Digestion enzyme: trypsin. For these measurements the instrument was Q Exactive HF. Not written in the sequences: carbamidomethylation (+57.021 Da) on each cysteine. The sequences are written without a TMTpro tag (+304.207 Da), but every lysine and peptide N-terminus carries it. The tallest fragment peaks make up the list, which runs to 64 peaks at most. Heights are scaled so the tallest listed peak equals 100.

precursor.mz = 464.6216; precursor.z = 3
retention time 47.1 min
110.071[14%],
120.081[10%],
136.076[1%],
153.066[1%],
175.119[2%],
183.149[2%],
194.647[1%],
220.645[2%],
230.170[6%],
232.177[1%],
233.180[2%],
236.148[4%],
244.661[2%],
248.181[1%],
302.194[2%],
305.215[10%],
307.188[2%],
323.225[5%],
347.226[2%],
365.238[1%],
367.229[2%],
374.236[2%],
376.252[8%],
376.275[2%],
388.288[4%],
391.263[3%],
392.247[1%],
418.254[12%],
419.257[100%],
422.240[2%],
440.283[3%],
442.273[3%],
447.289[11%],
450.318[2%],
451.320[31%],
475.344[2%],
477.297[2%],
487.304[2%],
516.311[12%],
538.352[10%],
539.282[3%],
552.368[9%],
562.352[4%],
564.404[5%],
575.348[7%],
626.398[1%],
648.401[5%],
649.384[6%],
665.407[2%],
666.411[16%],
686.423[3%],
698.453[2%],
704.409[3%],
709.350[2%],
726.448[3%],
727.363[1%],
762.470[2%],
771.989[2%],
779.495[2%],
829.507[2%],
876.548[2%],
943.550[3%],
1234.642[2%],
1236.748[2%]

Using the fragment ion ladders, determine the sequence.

Taking the precursor at m/z 464.6216 with its charge of 3+, we get a neutral mass of 1390.843 Da.

Here is the y series, read from the C-terminus and starting from water plus a proton (19.018):
y1 451.320: +432.302 = K(+304.21)
y2 552.368: +101.048 = T
y3 666.411: +114.043 = N
y4 779.495: +113.084 = L/I
y5 876.548: +97.053 = P
Whole peptide (MH+) minus the last y ion: 515.30 = a gap that could be N + P, after taking off the terminal +304.21

b ladder as read from the N-terminus, with a proton (1.007) as the base:
b1 419.257: +418.250 = N with the terminal +304.21
b2 516.311: +97.054 = P
b4 726.448: +210.137 = a gap that could be L/I + P
From the last b ion to the whole peptide (MH+ - H2O): 647.39 = residues left unassigned

Result: NPPINTK, 1390.843 Da (calculated). The masses do not tell L from I, so that choice is not read from the ladders.

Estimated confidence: confident, 99%
What each peak is: 419.257 is b1, 451.320 is y1, 666.411 is y3, 516.311 is b2, 305.215 is cleaved tag, 552.368 is y2, 649.384 is y3-NH3, 648.401 is y3-H2O, 391.263 is a1, 726.448 is b4, 779.495 is y4, 698.453 is a4, 422.240 is int PPIN, 487.304 is y6++, 762.470 is y4-NH3, 876.548 is y5